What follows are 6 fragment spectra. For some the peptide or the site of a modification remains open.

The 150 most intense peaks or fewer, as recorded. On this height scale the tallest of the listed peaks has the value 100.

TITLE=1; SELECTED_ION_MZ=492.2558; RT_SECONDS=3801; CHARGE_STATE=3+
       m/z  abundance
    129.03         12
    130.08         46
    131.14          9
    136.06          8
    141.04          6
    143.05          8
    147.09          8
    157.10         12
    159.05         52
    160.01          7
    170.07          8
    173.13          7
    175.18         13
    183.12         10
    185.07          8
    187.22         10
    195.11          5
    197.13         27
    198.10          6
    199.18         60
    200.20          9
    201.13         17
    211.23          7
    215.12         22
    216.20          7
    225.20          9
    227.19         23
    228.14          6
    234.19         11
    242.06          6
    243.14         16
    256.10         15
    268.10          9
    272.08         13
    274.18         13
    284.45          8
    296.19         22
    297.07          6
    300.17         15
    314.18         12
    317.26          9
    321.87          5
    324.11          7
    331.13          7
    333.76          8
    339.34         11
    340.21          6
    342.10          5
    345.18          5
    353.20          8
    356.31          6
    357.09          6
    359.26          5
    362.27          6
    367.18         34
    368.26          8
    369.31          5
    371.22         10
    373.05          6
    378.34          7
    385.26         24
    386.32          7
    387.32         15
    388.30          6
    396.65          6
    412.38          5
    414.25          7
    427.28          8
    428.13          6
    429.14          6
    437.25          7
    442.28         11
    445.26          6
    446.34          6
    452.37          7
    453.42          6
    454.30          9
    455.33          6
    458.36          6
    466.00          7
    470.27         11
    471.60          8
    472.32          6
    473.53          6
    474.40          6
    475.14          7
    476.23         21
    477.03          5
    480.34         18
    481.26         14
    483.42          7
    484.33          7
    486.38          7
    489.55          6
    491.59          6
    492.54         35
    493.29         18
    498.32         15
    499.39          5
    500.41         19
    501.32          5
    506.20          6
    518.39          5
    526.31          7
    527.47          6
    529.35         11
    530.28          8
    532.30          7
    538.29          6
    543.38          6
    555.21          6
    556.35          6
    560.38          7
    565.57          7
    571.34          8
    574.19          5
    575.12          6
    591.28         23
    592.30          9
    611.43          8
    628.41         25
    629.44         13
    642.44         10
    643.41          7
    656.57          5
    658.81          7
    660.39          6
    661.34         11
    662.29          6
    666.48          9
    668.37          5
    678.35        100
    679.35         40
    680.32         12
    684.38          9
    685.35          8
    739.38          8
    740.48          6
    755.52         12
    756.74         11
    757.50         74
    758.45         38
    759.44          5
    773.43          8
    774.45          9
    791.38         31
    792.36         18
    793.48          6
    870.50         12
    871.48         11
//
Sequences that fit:
#1 ELAALWLSDNQSK (99%)
What each peak is: y1-17 130.08, y1 147.09, immonium W 159.05, a2 215.12, y2 234.19, b2 243.14, b3-18 or y5^2 296.19, b3 314.18, y3 362.27, b4-18 367.18, b4-18 isotope 368.26, b4 385.26, b4 isotope 386.32, a5 470.27, y4 476.23, b5 498.32, b5 isotope 499.39, b9^2 500.41, y5 591.28, y5 isotope 592.30, y6 678.35, y6 isotope 679.35, b6 684.38, y7 791.38, y7 isotope 792.36

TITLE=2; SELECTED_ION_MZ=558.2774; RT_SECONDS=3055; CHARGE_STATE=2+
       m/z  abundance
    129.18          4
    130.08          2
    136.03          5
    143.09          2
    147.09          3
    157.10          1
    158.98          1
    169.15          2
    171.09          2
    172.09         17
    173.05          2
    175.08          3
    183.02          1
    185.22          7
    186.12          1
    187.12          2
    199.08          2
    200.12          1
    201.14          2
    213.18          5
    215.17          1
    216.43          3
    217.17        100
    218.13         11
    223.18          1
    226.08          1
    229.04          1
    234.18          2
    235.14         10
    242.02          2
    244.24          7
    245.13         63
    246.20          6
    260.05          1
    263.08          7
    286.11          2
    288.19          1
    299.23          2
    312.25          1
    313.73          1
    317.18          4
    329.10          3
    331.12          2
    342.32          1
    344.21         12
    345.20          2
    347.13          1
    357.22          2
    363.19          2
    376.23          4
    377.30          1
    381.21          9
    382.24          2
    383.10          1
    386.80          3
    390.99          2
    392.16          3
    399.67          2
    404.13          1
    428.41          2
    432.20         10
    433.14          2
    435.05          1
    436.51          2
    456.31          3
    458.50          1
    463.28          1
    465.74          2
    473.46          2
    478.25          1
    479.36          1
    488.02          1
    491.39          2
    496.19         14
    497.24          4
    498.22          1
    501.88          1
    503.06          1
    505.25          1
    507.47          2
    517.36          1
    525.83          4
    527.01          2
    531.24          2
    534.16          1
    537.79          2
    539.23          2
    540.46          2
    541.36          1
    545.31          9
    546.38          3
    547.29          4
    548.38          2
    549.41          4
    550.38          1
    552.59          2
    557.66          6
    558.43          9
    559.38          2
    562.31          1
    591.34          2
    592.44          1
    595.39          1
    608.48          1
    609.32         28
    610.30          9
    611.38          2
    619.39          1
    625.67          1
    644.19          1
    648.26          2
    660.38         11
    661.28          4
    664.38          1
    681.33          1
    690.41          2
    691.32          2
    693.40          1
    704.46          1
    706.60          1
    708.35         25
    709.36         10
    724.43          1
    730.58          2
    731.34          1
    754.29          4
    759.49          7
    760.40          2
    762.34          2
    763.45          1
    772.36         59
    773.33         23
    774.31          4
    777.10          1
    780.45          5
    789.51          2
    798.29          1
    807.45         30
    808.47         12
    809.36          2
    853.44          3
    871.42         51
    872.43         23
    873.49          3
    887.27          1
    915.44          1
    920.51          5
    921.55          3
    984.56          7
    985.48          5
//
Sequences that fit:
#1 MLVYLDM(+15.99)SK (99%)
What each peak is: y1-18 129.18, immonium Y 136.03, y1 147.09, a2 217.17, y2 234.18, b2 245.13, b3 344.21, y3 381.21, y3 isotope 382.24, y4 496.19, y4 isotope 497.24, y5 609.32, y5 isotope 610.30, y6-18 754.29, y6 772.36, y6 isotope 773.33, y7-18 853.44, y7 871.42, y7 isotope 872.43, y8 984.56, y8 isotope 985.48

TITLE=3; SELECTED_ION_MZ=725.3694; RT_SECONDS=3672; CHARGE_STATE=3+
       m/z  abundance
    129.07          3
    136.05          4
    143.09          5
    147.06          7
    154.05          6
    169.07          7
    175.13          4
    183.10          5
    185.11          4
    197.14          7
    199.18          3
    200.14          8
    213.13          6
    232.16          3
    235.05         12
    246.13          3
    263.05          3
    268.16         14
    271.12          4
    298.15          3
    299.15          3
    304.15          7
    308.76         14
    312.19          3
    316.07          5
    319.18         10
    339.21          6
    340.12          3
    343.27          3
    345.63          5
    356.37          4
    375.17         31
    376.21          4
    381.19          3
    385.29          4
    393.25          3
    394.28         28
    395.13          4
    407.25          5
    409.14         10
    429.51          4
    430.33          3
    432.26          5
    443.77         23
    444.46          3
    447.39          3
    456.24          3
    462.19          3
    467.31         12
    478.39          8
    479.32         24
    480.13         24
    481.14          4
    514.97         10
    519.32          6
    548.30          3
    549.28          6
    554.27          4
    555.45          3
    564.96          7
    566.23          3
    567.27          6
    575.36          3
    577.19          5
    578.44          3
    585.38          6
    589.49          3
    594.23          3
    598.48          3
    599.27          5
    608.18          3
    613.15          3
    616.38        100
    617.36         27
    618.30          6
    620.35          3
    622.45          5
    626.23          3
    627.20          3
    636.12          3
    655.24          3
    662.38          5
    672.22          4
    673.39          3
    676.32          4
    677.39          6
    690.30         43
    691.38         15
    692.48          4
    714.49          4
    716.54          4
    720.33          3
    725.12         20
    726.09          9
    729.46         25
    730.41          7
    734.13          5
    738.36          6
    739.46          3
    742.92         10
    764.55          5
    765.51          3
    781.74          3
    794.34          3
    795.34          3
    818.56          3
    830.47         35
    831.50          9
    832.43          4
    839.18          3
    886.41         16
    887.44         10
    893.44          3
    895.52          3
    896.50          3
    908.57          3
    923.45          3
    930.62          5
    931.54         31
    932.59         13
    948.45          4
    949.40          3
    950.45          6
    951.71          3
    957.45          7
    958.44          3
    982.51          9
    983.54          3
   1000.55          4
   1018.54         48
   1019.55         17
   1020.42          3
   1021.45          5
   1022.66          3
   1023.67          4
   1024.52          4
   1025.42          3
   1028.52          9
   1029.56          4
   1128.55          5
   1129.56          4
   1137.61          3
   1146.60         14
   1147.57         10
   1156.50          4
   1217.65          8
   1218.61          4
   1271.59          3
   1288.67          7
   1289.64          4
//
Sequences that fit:
#1 SMC(+57.02)TPLPVAAQSTTLPSLSGR (99%)
What each peak is: y1 175.13, y2 232.16, y6^2 308.76, y3 319.18, b7^2 394.28, y4 432.26, b8^2 443.77, b4-18 462.19, b9^2 479.32, b10^2 514.97, y5 519.32, b5 577.19, y6 616.38, y6 isotope 617.36, b6 690.30, b6 isotope 691.38, y7 729.46, y7 isotope 730.41, y15^2 742.92, y8 830.47, y8 isotope 831.50, b8 886.41, b8 isotope 887.44, y9 931.54, y9 isotope 932.59, b9 957.45, b9 isotope 958.44, y10 1018.54, y10 isotope 1019.55, b10 1028.52, b10 isotope 1029.56, y11 1146.60, y11 isotope 1147.57, b11 1156.50, y12 1217.65, y12 isotope 1218.61, y13 1288.67, y13 isotope 1289.64

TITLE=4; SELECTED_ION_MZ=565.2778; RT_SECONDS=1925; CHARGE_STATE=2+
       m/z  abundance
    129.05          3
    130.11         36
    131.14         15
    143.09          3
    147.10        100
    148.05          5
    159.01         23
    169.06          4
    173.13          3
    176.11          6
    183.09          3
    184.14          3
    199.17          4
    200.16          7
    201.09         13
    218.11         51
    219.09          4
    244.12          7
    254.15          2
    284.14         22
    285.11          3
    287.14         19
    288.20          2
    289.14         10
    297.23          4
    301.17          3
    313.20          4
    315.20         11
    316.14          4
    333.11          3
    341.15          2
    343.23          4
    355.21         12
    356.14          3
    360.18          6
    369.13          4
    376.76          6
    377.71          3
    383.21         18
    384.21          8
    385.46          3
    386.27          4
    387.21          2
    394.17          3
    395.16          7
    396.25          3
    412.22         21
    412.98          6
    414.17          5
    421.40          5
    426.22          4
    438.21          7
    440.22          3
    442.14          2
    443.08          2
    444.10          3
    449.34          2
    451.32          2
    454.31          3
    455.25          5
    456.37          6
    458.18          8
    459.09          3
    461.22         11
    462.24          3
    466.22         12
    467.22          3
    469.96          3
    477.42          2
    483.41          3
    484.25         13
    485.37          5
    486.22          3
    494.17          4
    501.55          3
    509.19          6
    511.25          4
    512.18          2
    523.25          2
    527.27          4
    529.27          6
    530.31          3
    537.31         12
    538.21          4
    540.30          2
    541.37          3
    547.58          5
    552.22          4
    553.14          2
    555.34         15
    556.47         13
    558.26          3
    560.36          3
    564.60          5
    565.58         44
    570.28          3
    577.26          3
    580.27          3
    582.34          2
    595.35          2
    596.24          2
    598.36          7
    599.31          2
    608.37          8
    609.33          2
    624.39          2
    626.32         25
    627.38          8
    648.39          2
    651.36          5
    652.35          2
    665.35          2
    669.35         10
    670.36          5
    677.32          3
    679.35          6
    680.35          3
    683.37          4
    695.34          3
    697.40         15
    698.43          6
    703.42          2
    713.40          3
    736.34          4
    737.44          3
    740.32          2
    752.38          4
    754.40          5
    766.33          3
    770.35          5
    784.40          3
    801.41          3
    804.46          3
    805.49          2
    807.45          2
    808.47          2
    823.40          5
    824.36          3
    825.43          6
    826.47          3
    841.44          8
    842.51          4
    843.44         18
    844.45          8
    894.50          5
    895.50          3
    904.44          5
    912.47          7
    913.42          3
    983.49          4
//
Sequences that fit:
#1 KEPGDQEGAAK (95%)
What each peak is: y1-17 130.11, y1 147.10, y2-17 201.09, y2 218.11, y3 289.14, b3 355.21, b3 isotope 356.14, b4-18 394.17, b4-17 395.16, b4 412.22, b5-18 509.19, b5 527.27, b7-18 766.33, b7 784.40, b8-18 823.40, b8 841.44, b8 isotope 842.51, b9 912.47, b9 isotope 913.42

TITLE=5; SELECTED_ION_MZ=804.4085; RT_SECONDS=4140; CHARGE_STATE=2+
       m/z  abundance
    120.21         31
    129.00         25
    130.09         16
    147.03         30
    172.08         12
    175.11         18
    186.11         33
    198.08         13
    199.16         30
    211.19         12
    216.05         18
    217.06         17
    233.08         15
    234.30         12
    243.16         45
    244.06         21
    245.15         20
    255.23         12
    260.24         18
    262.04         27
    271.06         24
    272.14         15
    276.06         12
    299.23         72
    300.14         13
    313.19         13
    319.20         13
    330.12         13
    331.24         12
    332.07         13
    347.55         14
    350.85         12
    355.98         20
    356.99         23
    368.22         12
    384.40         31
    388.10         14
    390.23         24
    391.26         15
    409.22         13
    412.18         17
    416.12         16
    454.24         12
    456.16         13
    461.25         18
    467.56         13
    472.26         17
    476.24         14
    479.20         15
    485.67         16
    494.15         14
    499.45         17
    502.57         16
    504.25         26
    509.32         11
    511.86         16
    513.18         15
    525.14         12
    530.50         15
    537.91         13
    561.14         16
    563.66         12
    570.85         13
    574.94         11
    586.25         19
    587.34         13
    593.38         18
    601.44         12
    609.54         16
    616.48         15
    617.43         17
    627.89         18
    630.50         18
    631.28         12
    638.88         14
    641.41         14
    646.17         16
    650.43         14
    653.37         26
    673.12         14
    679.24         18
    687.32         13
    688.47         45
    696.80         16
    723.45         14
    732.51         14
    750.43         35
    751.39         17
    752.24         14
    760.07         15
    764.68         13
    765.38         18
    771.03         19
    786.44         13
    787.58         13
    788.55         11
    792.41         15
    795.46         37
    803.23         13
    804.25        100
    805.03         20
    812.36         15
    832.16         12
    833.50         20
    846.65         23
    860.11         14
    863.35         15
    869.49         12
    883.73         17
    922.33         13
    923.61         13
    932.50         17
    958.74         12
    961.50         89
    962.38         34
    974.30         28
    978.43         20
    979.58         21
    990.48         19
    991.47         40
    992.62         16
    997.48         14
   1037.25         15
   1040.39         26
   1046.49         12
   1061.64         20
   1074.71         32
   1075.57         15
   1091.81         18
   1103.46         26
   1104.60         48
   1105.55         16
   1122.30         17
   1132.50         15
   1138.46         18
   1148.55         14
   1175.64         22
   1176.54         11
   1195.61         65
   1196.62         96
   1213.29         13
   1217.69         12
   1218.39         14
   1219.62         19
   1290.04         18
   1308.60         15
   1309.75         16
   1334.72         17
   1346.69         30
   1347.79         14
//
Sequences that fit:
#1 M(+15.99)LEIGGDKFPLESR (75%)
#2 anything else (25%)
What each peak is: y1 175.11, a2 233.08, b2-18 243.16, y2 262.04, b3 390.23, y4 504.25, precursor-18^2 795.46, b9-17 990.48, y8 991.47, y8 isotope 992.62, b10 1104.60, y10 1105.55, b11 1217.69, b12 1346.69

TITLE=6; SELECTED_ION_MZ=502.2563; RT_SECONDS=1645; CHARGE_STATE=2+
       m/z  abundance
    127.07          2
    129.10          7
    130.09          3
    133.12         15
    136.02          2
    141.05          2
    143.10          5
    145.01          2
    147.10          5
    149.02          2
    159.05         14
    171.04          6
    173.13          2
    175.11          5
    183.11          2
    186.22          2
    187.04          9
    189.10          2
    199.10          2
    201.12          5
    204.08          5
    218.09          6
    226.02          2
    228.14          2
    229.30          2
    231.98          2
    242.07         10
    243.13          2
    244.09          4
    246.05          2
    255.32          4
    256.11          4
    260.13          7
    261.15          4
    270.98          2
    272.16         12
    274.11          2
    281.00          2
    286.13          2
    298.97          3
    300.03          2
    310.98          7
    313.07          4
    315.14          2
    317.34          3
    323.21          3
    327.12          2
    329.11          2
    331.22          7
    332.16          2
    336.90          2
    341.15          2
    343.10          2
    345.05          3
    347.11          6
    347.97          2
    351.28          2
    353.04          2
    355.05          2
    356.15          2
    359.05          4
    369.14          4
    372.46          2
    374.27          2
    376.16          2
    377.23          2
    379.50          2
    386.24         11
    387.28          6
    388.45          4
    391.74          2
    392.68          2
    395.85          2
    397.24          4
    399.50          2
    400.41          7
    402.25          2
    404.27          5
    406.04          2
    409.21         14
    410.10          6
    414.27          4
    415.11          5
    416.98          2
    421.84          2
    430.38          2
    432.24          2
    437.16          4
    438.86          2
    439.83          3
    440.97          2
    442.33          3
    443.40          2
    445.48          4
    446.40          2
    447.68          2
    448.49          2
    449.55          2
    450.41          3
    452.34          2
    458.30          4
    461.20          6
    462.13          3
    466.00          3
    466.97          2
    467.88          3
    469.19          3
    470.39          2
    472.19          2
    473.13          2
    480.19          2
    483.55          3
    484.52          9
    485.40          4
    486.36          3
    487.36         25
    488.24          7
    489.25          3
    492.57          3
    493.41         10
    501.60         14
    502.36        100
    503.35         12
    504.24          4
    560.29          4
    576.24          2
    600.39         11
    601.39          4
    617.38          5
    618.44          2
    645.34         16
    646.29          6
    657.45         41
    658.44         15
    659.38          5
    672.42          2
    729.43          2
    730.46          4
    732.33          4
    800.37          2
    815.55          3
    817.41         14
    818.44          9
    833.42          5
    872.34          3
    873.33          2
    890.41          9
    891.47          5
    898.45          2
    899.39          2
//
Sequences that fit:
#1 IGTDIQDNK (90%)
What each peak is: y1-18 129.10, a2 143.10, y1 147.10, b2 171.04, b3 272.16, b4-18 369.14, y3 376.16, precursor-18^2 493.41, y5-17 or a6 600.39, y5 617.38, y5 isotope 618.44, y6 732.33, y7 833.42, y8 890.41, y8 isotope 891.47

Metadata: Sample species: Homo sapiens. Enzymatic digestion was performed using trypsin. For these measurements the instrument was Orbitrap Fusion and fragmentation was done by HCD. Fragment m/z values are accurate only to about 0.5.